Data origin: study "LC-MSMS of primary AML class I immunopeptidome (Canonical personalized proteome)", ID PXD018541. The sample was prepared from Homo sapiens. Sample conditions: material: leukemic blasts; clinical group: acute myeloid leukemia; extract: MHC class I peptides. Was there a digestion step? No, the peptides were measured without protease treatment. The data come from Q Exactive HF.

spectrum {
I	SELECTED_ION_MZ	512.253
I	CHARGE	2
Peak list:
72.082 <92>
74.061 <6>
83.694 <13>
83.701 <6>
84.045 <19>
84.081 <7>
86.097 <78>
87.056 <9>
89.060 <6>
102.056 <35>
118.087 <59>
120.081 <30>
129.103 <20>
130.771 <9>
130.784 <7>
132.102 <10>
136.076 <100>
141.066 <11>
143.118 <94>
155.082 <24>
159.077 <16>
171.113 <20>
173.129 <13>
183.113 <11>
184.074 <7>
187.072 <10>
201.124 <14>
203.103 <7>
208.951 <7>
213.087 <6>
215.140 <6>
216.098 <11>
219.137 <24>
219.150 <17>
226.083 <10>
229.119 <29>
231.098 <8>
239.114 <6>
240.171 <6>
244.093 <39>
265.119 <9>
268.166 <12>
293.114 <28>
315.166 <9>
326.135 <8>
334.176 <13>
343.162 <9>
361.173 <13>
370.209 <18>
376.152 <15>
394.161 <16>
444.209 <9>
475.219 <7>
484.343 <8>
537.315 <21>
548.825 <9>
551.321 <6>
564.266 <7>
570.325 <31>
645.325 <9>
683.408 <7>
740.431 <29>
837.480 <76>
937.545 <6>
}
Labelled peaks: 118.087 y1 +V; 361.173 y3 +NE; 171.113 b2 +GL; 334.176 b3 +Y; 564.266 b5 +ET; 229.119 y2-H2O; 343.162 y3-H2O; 645.325 b6-H2O; 143.118 a2; 173.129 internal TV-CO; 183.113 internal TV-H2O; 201.124 internal TV; 203.103 internal ET-CO; 213.087 internal ET-H2O; 216.098 internal NE-CO; 226.083 internal NE-H2O; 231.098 internal ET; 244.093 internal NE; 265.119 internal YE-CO; 293.114 internal YE; 315.166 internal TVN; 376.152 internal YET-H2O; 394.161 internal YET; 444.209 internal ETVN; 72.082 immonium V; 74.061 immonium T; 84.045 immonium E-H2O; 86.097 immonium L/I; 87.056 immonium N; 102.056 immonium E; 136.076 immonium Y
Possible peptides:
  GLYETVNEV - fairly high
Intensity explained: 62%; Bond coverage: 5 of 8